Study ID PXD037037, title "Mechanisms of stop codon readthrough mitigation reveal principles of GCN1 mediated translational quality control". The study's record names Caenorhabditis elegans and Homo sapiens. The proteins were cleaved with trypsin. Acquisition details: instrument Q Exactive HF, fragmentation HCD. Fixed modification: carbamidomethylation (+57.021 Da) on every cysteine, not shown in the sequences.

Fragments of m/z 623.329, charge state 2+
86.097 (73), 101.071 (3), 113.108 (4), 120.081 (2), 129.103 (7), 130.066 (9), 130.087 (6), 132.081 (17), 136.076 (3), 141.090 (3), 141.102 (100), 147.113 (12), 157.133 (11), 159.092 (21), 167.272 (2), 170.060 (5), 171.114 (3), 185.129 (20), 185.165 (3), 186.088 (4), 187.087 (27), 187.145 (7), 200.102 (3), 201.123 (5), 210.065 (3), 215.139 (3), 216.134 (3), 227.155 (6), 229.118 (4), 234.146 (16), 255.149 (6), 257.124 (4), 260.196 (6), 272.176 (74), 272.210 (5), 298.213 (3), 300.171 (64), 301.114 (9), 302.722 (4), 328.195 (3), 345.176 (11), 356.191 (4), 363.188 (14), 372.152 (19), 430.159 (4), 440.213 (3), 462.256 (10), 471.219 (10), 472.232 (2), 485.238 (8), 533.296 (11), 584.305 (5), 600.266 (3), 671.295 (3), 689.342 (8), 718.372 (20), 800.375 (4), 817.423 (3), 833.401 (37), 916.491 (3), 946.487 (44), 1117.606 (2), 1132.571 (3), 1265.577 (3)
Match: LWIDGQAVESK (secure)
PTMs: none | Calculated mass: 1244.6401 Da | Matched intensity: 61% | Backbone bonds with an ion: 9 of 10 | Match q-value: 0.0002 | Source protein: Probable methylmalonate-semialdehyde/malonate-semialdehyde dehydrogenase [acylating], mitochondrial (alh-8, P52713) | Organism: Caenorhabditis elegans | Order not fixed by the main ion series: G5-Q6
Peak identities: 147.11 y(1) +K | 234.15 y(2) +S | 363.19 y(3) +E | 462.26 y(4) +V | 533.30 y(5) +A | 718.37 y(7) +GQ | 833.40 y(8) +D | 946.49 y(9) +I | 1132.57 y(10) +W | 300.17 b(2) +LW | 129.10 y(1)-H2O | 130.09 y(1)-NH3 | 216.13 y(2)-H2O | 345.18 y(3)-H2O | 272.18 a(2) | 171.11 int. AV | 186.09 int. GQ | 200.10 int. QA | 201.12 int. ID-CO | 229.12 int. ID | 257.12 int. GQA | 301.11 int. DGQ | 356.19 int. GQAV | 372.15 int. DGQA | 86.10 Imm-L/I | 101.07 Imm-Q | 159.09 Imm-W